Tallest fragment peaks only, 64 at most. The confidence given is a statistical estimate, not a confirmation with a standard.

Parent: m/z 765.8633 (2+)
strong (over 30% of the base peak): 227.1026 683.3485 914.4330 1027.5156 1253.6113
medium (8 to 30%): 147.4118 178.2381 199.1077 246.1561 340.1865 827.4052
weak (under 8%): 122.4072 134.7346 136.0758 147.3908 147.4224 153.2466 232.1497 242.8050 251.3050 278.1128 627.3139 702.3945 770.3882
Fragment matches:
136.08  immonium Y
199.11  PE-CO internal
227.10  PE internal
246.16  y2
278.11  b2
340.19  PEI internal
627.31  y12^2+
683.35  y6
770.39  y7
827.41  y8
914.43  y9
1027.52  y10
1253.61  y12
Top candidate: YNPEISGSPPQDAR (prob. 99%)
Mods: none | Formula: C65H99N19O24 | Theoretical neutral mass: 1529.7110 Da | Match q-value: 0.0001 | From protein: Division abnormally delayed protein (LOC113492872, A0A7E5VDJ7) | Taxon: Trichoplusia ni

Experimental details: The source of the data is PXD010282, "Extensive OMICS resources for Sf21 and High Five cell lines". The study's record names Spodoptera frugiperda and Trichoplusia ni. Sample details: strain: High Five; material: cells; extract: tryptic peptides, high pH reversed-phase prefractionated; method: MaxQuant Andromeda peak list, HCD FTMS. Digestion: trypsin. Charge deconvolution was applied to those fragments whose charge was readable.